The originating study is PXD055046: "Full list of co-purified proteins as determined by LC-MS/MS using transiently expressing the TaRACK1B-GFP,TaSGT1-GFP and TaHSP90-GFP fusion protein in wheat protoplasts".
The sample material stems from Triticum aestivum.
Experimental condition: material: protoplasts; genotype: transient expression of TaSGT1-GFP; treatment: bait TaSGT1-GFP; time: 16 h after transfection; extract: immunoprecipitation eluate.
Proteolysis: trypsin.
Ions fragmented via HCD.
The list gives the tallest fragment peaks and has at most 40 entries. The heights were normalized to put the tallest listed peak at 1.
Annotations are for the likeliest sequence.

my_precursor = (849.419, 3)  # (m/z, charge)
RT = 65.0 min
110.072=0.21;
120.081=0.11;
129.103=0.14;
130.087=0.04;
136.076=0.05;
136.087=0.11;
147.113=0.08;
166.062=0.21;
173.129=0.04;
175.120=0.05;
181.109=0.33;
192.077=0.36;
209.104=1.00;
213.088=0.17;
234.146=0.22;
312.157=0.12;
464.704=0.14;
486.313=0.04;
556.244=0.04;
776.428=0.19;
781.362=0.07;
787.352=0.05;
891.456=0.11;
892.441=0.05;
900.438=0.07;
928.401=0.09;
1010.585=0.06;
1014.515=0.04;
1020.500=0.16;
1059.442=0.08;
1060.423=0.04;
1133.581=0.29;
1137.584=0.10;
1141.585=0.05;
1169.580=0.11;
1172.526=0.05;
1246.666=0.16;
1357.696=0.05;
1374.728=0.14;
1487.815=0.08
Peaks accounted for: 110.07 is H immonium, 120.08 is F immonium, 129.10 is y1-H2O, 130.09 is y1-NH3, 147.11 is y1, 181.11 is a2, 209.10 is b2, 213.09 is PD internal, 234.15 is y2, 312.16 is PDV internal, 464.70 is b8++, 776.43 is y7, 781.36 is b7, 891.46 is y8, 928.40 is b8, 1020.50 is y9, 1059.44 is b9, 1133.58 is y10, 1137.58 is y20-CH4SO++, 1169.58 is y20++, 1172.53 is b10, 1246.67 is y11, 1357.70 is y12-NH3, 1374.73 is y12, 1487.82 is y13
Possible peptides: {"AHPDVFNM[Oxidation]MLQILEDGRLTDSK": 0.98}
Mods: oxidation on M8
Chemical formula: C109H176N30O36S2
Theoretical neutral mass: 2545.2305 Da
Bond coverage: 12 of 21
Residues the ladder does not order: A1-H2, P3-N7, G16-D20